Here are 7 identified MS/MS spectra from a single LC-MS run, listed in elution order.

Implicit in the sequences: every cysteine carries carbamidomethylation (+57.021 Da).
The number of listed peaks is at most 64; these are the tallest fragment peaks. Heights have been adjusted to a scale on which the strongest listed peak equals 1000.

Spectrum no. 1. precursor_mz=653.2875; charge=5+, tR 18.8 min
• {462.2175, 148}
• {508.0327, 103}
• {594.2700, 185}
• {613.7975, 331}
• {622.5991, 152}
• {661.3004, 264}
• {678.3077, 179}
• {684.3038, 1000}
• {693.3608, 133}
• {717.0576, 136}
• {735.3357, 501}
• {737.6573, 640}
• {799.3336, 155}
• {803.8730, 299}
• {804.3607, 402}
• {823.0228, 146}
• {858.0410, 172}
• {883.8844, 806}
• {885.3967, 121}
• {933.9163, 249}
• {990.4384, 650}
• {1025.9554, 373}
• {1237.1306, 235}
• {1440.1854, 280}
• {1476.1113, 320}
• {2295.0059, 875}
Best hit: FKGTCVSASNCANVCHNEGFVGGNCRGFR
Confidence: probable, 90%
Molecular formula: C133H204N46O43S4; Monoisotopic mass: 3261.4073 Da; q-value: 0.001; Residues whose order the peaks leave open: F1-C5, V6-N10, N13-V14, G19-V21, G22-R29
Explained peaks:
462.2175 → y8++
594.2700 → b5+
613.7975 → y11++
678.3077 → y12++
684.3038 → y18+++
735.3357 → y13++
737.6573 → y19+++
803.8730 → y14++
883.8844 → y15++
990.4384 → y17++
1025.9554 → y18++

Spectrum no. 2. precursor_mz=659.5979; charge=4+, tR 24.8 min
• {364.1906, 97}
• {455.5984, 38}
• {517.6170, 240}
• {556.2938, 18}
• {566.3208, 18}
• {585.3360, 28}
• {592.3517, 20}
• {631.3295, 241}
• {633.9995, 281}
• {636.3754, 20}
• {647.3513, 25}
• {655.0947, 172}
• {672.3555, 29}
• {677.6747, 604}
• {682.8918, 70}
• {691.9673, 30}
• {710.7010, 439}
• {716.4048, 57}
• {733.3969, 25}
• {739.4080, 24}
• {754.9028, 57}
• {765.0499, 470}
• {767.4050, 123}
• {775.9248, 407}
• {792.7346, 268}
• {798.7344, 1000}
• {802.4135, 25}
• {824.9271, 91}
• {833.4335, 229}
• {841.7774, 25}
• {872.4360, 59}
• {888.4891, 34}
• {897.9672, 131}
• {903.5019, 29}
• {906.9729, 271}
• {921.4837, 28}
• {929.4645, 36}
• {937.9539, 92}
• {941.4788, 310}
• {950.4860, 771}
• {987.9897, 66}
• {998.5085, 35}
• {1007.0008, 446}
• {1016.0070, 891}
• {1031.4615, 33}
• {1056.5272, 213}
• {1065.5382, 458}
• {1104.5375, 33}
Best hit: LKTYVMSFDGETLQRYATIRSR
Confidence: probable, 90%
Molecular formula: C116H187N33O35S; Monoisotopic mass: 2634.3588 Da; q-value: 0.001; Residues whose order the peaks leave open: G10-E11, T12-R22
Explained peaks:
455.5984 → y11+++
517.6170 → y13+++
631.3295 → y21++++
633.9995 → y16+++
655.0947 → prec-H2O++++
677.6747 → y17+++
682.8918 → y11++
710.7010 → y18+++
765.0499 → y19+++
767.4050 → y13-NH3++
775.9248 → y13++
798.7344 → y20+++
824.9271 → y14-NH3++
833.4335 → y14++
897.9672 → y15-H2O++
906.9729 → y15++
941.4788 → y16-H2O++
950.4860 → y16++
1007.0008 → y17-H2O++
1016.0070 → y17++
1056.5272 → y18-H2O++
1065.5382 → y18++

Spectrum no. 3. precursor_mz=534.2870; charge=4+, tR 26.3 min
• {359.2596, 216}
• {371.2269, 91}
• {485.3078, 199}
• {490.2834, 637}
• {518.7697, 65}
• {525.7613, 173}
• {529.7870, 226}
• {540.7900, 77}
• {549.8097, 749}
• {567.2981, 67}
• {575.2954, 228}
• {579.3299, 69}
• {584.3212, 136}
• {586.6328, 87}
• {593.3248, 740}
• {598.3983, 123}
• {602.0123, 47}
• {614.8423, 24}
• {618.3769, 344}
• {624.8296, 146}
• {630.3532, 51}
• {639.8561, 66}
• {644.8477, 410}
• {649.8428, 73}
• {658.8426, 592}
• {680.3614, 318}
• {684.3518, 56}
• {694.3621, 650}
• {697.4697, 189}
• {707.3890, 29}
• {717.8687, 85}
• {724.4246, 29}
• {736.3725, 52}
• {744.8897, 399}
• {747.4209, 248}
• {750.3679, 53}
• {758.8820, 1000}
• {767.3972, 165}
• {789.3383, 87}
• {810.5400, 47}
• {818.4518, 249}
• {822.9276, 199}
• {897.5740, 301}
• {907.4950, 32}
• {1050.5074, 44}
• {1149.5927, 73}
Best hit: RAIMRLLEDSMAEKMLAR
Confidence: probable, 90%
Molecular formula: C89H160N28O26S3; Monoisotopic mass: 2133.1221 Da; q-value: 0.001; Residues whose order the peaks leave open: R1-L6, L7-D9, M15-R18
Explained peaks:
371.2269 → b6++
490.2834 → y4+
518.7697 → y9++
529.7870 → prec-H2O++++
549.8097 → b9++
584.3212 → b10-H2O++
593.3248 → b10++
618.3769 → y5+
649.8428 → b11-H2O++
658.8426 → b11++
694.3621 → b12++
724.4246 → b6-NH3+
744.8897 → y13-H2O++
747.4209 → y6+
750.3679 → b13-NH3++
758.8820 → b13++
818.4518 → y7+
822.9276 → b14++

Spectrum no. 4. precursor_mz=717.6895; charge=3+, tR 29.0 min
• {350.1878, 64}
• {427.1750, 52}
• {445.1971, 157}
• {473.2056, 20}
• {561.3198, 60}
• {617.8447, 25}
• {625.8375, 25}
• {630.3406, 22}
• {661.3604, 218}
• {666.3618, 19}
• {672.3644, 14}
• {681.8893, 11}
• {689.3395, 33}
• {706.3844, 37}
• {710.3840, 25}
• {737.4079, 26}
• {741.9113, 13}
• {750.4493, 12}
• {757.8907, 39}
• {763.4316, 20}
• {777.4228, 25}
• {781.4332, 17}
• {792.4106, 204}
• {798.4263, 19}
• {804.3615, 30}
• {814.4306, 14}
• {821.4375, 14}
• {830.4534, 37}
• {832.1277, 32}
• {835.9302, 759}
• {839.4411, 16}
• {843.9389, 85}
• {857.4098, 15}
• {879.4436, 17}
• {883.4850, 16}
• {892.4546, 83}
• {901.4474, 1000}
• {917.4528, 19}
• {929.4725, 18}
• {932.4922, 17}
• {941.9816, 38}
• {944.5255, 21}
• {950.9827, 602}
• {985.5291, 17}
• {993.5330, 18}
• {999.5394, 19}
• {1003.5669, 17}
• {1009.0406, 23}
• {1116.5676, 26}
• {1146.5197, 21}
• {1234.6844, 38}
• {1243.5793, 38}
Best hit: SYVMSFDAETLQRYATIR
Confidence: probable, 90%
Molecular formula: C95H147N25O30S; Monoisotopic mass: 2150.0466 Da; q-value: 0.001; Residues whose order the peaks leave open: S1-Y2, F6-D7, T10-R18
Explained peaks:
561.3198 → y9++
625.8375 → y10++
661.3604 → y11++
792.4106 → y13++
835.9302 → y14++
892.4546 → y15-H2O++
901.4474 → y15++
941.9816 → y16-H2O++
950.9827 → y16++
1003.5669 → y8-NH3+

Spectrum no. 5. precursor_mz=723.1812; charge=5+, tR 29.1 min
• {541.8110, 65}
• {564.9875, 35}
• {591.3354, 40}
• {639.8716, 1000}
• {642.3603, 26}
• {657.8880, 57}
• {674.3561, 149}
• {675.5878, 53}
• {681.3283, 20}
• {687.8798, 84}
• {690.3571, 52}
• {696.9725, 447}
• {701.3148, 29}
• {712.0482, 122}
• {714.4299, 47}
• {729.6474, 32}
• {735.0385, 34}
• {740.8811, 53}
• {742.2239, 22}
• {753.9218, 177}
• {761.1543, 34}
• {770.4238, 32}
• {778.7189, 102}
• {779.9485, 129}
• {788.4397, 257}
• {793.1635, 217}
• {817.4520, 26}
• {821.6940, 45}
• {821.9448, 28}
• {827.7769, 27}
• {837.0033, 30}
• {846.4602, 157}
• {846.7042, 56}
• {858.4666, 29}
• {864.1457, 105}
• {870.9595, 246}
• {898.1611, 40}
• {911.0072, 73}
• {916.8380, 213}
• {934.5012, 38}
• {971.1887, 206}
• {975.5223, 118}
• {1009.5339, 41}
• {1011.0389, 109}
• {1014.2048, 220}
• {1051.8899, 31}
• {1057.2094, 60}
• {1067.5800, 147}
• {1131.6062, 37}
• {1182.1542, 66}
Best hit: MPTLEEYGTNLTKLAEEGKLDPVVGRQPQIER
Confidence: confident, 99%
Molecular formula: C157H259N43O52S; Monoisotopic mass: 3610.8665 Da; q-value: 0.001; Residues whose order the peaks leave open: P2-L4, G8-T9, N10-L11, T12-K13, E17-K19, L20-D21, V24-R26, P28-R32
Explained peaks:
541.8110 → y9++
591.3354 → y10++
639.8716 → y11++
642.3603 → y5+
674.3561 → y18+++
696.9725 → y31^5
701.3148 → b6+
712.0482 → y19+++
753.9218 → y13++
770.4238 → y6+
778.7189 → b21+++
788.4397 → y21+++
864.1457 → y23+++
911.0072 → y16++
916.8380 → y25+++
971.1887 → y26+++
975.5223 → y17++
1011.0389 → y18++
1014.2048 → y27+++
1057.2094 → y28+++
1067.5800 → y19++
1182.1542 → y21++

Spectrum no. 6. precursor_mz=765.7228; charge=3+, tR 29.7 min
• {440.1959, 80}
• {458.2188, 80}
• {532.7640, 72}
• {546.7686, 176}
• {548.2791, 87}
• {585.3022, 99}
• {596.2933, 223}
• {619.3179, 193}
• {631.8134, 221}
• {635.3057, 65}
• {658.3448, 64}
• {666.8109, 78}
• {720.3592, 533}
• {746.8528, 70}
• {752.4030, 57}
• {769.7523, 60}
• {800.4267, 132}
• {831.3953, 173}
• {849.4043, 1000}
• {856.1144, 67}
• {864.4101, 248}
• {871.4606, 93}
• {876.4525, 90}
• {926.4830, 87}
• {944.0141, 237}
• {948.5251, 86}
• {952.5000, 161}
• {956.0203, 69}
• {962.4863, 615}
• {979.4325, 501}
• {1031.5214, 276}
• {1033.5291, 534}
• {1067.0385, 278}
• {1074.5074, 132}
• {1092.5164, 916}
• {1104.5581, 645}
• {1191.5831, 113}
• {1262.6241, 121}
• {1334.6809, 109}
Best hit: EVTGAKYDDLVAAIETARSAASG
Confidence: confident, 99%
Molecular formula: C97H159N27O37; Monoisotopic mass: 2294.1390 Da; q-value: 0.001; Residues whose order the peaks leave open: E1-A5, K6-D8, S19-A20, S22-G23
Explained peaks:
458.2188 → b5+
546.7686 → b10++
548.2791 → y6+
596.2933 → b11++
619.3179 → y7+
631.8134 → b12++
720.3592 → y8+
831.3953 → y9-H2O+
849.4043 → y9+
864.4101 → b8+
952.5000 → b18++
962.4863 → y10+
979.4325 → b9+
1031.5214 → b20++
1033.5291 → y11+
1067.0385 → b21++
1074.5074 → b10-H2O+
1092.5164 → b10+
1104.5581 → y12+
1191.5831 → b11+
1262.6241 → b12+

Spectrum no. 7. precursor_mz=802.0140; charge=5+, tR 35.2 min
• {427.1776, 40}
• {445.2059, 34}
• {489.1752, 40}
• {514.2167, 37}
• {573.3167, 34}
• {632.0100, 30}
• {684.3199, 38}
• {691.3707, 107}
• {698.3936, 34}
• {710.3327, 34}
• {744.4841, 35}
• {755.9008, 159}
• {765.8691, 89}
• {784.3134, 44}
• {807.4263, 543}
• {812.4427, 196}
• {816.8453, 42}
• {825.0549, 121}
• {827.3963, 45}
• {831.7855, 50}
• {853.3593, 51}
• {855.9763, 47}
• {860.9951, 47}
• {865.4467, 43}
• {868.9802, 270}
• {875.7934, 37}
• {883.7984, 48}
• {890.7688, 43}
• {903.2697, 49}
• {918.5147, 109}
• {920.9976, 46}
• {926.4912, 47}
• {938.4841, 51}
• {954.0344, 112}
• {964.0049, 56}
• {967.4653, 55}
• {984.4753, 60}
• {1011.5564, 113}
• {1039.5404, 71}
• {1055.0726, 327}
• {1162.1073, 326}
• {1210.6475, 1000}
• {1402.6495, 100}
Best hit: ASENGPDLSIFVGDLAPDVSDAVLLETFAGRYPSVKGAK
Confidence: probable, 90%
Molecular formula: C179H281N45O59; Monoisotopic mass: 4005.0371 Da; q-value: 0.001; Residues whose order the peaks leave open: A1-I10, F11-D14, L15-A16, D18-V19, T27-K39
Explained peaks:
691.3707 → y13++
755.9008 → y14++
807.4263 → y23+++
812.4427 → y15++
853.3593 → b9-H2O+
868.9802 → y16++
918.5147 → y17++
954.0344 → y18++
984.4753 → b10+
1011.5564 → y19++
1055.0726 → y20++
1162.1073 → y22++
1210.6475 → y23++
1402.6495 → b14+

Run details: The sample comes from Arabidopsis thaliana. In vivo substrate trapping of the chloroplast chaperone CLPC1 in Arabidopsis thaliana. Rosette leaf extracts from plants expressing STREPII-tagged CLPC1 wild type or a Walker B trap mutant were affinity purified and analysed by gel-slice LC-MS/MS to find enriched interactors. Experimental condition: material: rosette leaf, StrepTactin affinity eluate. Protein cleavage by trypsin. MS used: Q Exactive.